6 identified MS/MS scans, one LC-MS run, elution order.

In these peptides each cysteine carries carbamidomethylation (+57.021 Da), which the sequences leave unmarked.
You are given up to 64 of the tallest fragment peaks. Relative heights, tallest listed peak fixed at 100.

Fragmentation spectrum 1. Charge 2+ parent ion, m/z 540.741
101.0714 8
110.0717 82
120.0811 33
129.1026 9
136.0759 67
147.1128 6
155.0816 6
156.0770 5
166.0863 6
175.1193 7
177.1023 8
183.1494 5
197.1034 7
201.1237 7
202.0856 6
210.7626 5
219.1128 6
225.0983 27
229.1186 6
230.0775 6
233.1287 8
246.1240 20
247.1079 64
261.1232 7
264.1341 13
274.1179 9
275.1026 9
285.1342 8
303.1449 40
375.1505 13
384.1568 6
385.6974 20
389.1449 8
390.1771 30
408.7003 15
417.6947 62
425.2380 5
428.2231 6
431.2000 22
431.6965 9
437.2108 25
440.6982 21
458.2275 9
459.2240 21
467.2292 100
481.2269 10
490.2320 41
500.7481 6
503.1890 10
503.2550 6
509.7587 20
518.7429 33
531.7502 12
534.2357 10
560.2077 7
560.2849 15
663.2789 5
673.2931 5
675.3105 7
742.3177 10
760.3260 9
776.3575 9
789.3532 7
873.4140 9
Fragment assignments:
* 166.0863 = y(1)+ +F
* 303.1449 = y(2)+ +H
* 390.1771 = y(3)+ +S
* 560.2849 = y(5)+ +GL
* 675.3105 = y(6)+ +D
* 789.3532 = y(7)+ +N
* 285.1342 = y(2)-H2O+
* 274.1179 = b(2)-H2O+
* 275.1026 = b(2)-NH3+
* 389.1449 = b(3)-NH3+
* 503.1890 = b(4)-H2O+
* 560.2077 = b(5)-H2O+
* 673.2931 = b(6)-H2O+
* 760.3260 = b(7)-H2O+
* 101.0714 = a(1)+
* 264.1341 = a(2)+
* 110.0717 = Imm-H
* 120.0811 = Imm-F
* 136.0759 = Imm-Y
Best match: QYNDGLSHF, 99%
Formula: C48H65N13O16
Bond coverage: 6 of 8
Protein: Laminin subunit alpha-4 (LAMA4, Q16363)

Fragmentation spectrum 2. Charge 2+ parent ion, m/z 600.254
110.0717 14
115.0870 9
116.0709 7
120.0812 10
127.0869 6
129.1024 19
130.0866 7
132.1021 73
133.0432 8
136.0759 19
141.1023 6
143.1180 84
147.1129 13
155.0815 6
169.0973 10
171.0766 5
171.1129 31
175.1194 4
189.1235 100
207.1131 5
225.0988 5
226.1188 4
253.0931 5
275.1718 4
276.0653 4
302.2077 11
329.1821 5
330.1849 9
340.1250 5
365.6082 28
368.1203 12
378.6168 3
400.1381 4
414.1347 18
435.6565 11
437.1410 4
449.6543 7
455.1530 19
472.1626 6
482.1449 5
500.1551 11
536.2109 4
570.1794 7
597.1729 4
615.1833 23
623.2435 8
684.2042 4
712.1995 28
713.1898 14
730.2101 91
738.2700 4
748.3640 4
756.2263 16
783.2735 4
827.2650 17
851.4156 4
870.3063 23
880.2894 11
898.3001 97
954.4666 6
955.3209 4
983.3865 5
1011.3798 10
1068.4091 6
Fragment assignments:
* 132.1021 = y(1)+ +L
* 189.1235 = y(2)+ +G
* 302.2077 = y(3)+ +L
* 276.0653 = b(2)+ +CD
* 500.1551 = b(4)+ +SH
* 615.1833 = b(5)+ +D
* 730.2101 = b(6)+ +D
* 365.6082 = b(6)++
* 827.2650 = b(7)+ +P
* 414.1347 = b(7)++
* 898.3001 = b(8)+ +A
* 449.6543 = b(8)++
* 1011.3798 = b(9)+ +L
* 1068.4091 = b(10)+ +G
* 171.1129 = y(2)-H2O+
* 482.1449 = b(4)-H2O+
* 597.1729 = b(5)-H2O+
* 712.1995 = b(6)-H2O+
* 880.2894 = b(8)-H2O+
* 133.0432 = a(1)+
* 472.1626 = a(4)+
* 870.3063 = a(8)+
* 983.3865 = a(9)+
* 141.1023 = int PA-CO
* 169.0973 = int PA
* 225.0988 = int SH
* 253.0931 = int HD
* 340.1250 = int DSH
* 368.1203 = int HDD
* 455.1530 = int DSHD
* 110.0717 = Imm-H
Best match: CDSHDDPALGL, 99%
Formula: C48H74N14O20S
Bond coverage: 8 of 10
Protein: Laminin subunit beta-2 (LAMB2, P55268)

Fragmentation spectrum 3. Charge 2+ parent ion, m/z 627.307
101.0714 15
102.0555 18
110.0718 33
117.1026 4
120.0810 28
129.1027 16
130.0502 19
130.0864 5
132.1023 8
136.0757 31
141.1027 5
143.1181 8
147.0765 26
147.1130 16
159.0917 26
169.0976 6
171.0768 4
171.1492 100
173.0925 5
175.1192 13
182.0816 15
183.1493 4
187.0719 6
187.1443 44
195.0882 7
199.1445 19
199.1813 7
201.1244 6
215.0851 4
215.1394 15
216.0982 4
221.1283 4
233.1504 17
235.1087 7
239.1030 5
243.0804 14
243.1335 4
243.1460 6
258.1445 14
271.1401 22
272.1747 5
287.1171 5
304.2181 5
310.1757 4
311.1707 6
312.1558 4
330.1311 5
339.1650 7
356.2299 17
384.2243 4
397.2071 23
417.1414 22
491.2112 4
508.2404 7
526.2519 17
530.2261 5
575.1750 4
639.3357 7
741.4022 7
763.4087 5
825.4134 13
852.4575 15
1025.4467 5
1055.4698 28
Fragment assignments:
* 147.1130 = y(1)+ +K
* 310.1757 = y(2)+ +Y
* 397.2071 = y(3)+ +S
* 526.2519 = y(4)+ +E
* 639.3357 = y(5)+ +I
* 825.4134 = y(6)+ +W
* 1055.4698 = y(8)+ +DD
* 199.1445 = b(2)+ +VV
* 129.1027 = y(1)-H2O+
* 130.0864 = y(1)-NH3+
* 508.2404 = y(4)-H2O+
* 171.1492 = a(2)+
* 330.1311 = int VDD
* 417.1414 = int DDW
* 530.2261 = int DDWI
* 102.0555 = Imm-E
* 136.0757 = Imm-Y
* 159.0917 = Imm-W
Best match: VVDDWIESYK, 99%
Formula: C58H84N12O19
Bond coverage: 7 of 9

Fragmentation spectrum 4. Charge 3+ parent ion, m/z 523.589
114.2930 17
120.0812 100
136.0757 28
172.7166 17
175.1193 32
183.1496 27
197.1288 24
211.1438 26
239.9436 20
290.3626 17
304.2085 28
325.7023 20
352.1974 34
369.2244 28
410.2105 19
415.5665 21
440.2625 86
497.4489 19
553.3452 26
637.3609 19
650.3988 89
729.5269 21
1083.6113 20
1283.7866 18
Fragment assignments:
* 175.1193 = y(1)+ +R
* 369.2244 = y(3)+ +PP
* 440.2625 = y(4)+ +A
* 553.3452 = y(5)+ +L
* 650.3988 = y(6)+ +P
* 325.7023 = y(6)++
* 352.1974 = y(3)-NH3+
* 183.1496 = int PL-CO
* 197.1288 = int VP
* 211.1438 = int PL
* 120.0812 = Imm-F
Best match: DCGADFPGVPLAPPR, 90%
Formula: C69H105N19O21S
Bond coverage: 5 of 14
Protein: Laminin subunit beta-2 (LAMB2, P55268)

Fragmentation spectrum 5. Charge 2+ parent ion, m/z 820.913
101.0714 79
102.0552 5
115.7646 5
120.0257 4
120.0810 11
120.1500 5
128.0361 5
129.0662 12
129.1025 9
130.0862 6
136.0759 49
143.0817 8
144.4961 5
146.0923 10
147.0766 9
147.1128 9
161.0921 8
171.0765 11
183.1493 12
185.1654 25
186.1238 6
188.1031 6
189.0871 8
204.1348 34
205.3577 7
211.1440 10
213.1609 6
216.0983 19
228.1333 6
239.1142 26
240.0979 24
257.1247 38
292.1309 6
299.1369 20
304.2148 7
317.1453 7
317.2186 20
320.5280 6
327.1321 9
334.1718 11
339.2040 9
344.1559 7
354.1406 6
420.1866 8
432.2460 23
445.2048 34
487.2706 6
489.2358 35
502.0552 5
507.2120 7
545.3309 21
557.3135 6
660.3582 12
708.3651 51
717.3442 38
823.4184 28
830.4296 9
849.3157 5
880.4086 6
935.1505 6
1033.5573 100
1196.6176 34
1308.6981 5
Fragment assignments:
* 147.1128 = y(1)+ +K
* 204.1348 = y(2)+ +G
* 317.2186 = y(3)+ +L
* 432.2460 = y(4)+ +D
* 545.3309 = y(5)+ +L
* 660.3582 = y(6)+ +D
* 823.4184 = y(7)+ +Y
* 1033.5573 = y(9)+ +PL
* 1196.6176 = y(10)+ +Y
* 189.0871 = b(2)+ +TS
* 317.1453 = b(3)+ +Q
* 445.2048 = b(4)+ +Q
* 129.1025 = y(1)-H2O+
* 130.0862 = y(1)-NH3+
* 186.1238 = y(2)-H2O+
* 171.0765 = b(2)-H2O+
* 299.1369 = b(3)-H2O+
* 161.0921 = a(2)+
* 183.1493 = int PL-CO
* 188.1031 = int SQ-CO
* 211.1440 = int PL
* 216.0983 = int SQ
* 257.1247 = int QQ
* 292.1309 = int QY
* 344.1559 = int SQQ
* 420.1866 = int QQY
* 489.2358 = int PLYD
* 507.2120 = int YDLD
* 717.3442 = int PLYDLD
* 101.0714 = Imm-Q
* 136.0759 = Imm-Y
Best match: TSQQYPLYDLDLGK, 99%
Formula: C74H113N17O25
Bond coverage: 11 of 13
Protein: Desmoplakin (DSP, P15924)

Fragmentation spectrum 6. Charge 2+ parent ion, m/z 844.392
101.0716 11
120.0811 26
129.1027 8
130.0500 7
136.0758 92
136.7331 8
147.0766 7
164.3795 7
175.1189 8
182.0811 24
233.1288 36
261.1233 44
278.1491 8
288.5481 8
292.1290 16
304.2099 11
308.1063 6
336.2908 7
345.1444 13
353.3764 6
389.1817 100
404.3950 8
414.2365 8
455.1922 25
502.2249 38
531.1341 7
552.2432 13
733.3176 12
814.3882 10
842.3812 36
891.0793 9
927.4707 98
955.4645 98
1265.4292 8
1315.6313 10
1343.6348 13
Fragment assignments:
* 182.0811 = y(1)+ +Y
* 345.1444 = y(2)+ +Y
* 733.3176 = y(5)+ +PYQ
* 502.2249 = b(4)+
* 842.3812 = b(7)+ +GPW
* 955.4645 = b(8)+ +I
* 1343.6348 = b(11)+ +PYQ
* 455.1922 = y(3)-H2O+
* 814.3882 = a(7)+
* 927.4707 = a(8)+
* 389.1817 = int PYQ
* 552.2432 = int PYQY
* 101.0716 = Imm-Q
* 136.0758 = Imm-Y
Best match: TREDGPWIPYQYY, 90%
Formula: C80H106N18O23
Bond coverage: 5 of 12
Protein: Laminin subunit gamma-1 (LAMC1, P11047)

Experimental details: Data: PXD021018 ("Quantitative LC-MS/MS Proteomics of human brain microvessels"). The analysed material came from Homo sapiens. Label-free quantitative proteomics of microvessels isolated from human brain samples to measure drug-metabolizing enzymes, transporters and other proteins for use in physiologically based pharmacokinetic models. The samples are individual donor brains. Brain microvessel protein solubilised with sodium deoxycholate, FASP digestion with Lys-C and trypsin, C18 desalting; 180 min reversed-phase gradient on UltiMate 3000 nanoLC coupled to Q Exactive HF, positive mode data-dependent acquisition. Experimental condition: material: brain microvessels; extract: tryptic peptides (FASP). Protease: trypsin. Fragmentation: HCD; instrument: Q Exactive HF.